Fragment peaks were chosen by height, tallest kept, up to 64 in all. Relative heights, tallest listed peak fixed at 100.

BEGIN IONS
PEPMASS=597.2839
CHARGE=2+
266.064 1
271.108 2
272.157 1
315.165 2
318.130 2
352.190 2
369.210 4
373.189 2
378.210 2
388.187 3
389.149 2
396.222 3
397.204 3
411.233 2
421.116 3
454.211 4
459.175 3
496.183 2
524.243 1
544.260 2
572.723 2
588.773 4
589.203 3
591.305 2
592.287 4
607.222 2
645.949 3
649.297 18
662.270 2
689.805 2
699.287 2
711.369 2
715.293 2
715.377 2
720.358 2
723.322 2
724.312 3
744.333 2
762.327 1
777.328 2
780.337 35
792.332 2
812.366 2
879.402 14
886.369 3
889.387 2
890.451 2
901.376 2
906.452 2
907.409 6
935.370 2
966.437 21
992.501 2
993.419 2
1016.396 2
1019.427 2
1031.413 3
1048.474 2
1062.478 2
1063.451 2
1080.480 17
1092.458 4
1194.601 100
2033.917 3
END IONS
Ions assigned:
780.337: y6
966.437: y8
649.297: y5
1080.480: y9
879.402: y7
588.773: precursor-NH3(2+)
396.222: b4-H2O
397.204: b4-NH3
315.165: b3
389.149: int C(+57.02)EV
1063.451: y9-NH3
1062.478: y9-H2O
762.327: y6-H2O
Match: INSVMC(+57.02)EVNK (99%)
Modified residues: carbamidomethylation on C6; Monoisotopic mass: 1192.5580 Da; Precursor error: -4.0 ppm; Matched intensity: 37%; Bond coverage: 5 of 9; Protein: BAG family molecular chaperone regulator 5 (Bag5, Q8CI32); Position in protein: 186-195; Species: Mus musculus

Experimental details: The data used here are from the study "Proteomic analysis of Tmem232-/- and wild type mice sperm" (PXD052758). organism=Mus musculus. The sample: material: sperm from caudal epididymis; time: 8 weeks old; multiplexed genotypes: Tmem232 knockout and wild type. Enzyme: trypsin. The spectra were recorded on timsTOF Pro. Peaks come from MaxQuant's processed lists, in which most multiply charged fragments are given as 1+.